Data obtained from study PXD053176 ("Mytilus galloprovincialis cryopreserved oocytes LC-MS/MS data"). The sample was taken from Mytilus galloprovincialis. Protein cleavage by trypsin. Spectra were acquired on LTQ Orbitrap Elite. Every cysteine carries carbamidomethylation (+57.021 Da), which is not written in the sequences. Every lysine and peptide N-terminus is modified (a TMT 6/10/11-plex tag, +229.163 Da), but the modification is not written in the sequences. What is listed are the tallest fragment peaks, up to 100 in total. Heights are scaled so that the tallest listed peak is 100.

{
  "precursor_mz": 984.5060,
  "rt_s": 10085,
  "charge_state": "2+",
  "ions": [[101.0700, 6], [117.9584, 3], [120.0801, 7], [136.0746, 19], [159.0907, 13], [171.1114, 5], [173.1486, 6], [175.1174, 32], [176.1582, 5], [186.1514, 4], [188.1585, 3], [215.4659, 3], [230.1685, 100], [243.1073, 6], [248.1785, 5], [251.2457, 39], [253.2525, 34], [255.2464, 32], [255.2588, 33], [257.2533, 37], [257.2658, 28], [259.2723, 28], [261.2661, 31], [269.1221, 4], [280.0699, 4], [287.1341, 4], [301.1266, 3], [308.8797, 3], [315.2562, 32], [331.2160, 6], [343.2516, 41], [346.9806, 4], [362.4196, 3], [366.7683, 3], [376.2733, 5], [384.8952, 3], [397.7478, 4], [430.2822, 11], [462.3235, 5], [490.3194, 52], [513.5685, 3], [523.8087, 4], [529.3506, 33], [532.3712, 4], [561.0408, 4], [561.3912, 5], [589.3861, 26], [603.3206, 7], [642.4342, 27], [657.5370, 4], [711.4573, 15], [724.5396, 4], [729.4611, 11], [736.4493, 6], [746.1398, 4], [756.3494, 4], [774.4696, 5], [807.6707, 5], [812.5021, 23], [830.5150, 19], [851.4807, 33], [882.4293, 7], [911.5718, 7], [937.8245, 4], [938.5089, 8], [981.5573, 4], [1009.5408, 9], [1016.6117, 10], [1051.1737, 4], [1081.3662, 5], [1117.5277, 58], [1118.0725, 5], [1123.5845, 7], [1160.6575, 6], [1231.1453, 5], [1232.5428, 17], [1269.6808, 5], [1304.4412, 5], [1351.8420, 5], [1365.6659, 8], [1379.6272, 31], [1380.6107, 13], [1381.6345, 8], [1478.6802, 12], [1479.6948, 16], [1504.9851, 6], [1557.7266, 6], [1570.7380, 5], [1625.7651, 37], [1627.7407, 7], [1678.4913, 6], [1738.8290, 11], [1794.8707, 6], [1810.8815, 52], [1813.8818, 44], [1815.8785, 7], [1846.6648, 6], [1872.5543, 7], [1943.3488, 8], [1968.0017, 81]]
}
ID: LFVFDSANQNWIER
Match confidence: very strong, 99%
Modifications: only the fixed ones
Mass error: -6.6 ppm
Cleavages seen: 10 of 13
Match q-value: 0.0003
Protein's organism: Mytilus galloprovincialis
Measured neutral mass: 1966.997 Da
Residues whose order the peaks leave open: Q9-N10, W11-E13
Ions assigned: imm Q (101.0700); imm F (120.0801); imm W (159.0907); y1 (175.1174); tag ion (230.1685); y2-NH3 (287.1341); a1 (315.2562); b1 (343.2516); a2 (462.3235); b2 (490.3194); a3 (561.3912); b3 (589.3861); y4 (603.3206); b4 (736.4493); b5 (851.4807); b6 (938.5089); a7 (981.5573); b7 (1009.5408); y9 (1117.5277); b8 (1123.5845); y10 (1232.5428); y11 (1379.6272); y12 (1478.6802); y12 iso1 (1479.6948); y13 (1625.7651); prec (1968.0017)